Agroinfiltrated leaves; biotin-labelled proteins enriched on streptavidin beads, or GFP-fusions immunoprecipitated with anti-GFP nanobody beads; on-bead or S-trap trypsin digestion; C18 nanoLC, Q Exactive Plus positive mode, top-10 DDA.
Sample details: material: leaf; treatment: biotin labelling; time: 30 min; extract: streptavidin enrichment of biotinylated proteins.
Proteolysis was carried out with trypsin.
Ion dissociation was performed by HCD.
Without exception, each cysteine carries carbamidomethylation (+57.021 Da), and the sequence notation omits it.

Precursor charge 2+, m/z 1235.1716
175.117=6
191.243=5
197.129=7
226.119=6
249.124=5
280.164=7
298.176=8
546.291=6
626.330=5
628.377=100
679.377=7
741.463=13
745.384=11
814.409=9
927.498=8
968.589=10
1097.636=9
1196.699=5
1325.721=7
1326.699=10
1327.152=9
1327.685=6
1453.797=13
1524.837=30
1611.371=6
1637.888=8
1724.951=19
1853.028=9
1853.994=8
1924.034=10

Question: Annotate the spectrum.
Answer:
175.117,y1 +R
628.377,y6
741.463,y7 +I
968.589,y9 +NL
1097.636,y10 +E
1196.699,y11 +V
1325.721,y12 +E
1453.797,y13 +Q
1524.837,y14 +A
1724.951,y16 +SI
1853.028,y17 +Q
1924.034,y18 +A
197.129,b2 +PV
298.176,b3 +T
546.291,b5 +FT
745.384,b7 +AQ
280.164,b3-H2O
814.409,b8-H2O
927.498,b9-H2O
249.124,internal TF

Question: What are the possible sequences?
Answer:
- PVTFTAQSIAQEVENLIPSGLVR 99%

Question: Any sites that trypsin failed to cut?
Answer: No missed cleavages.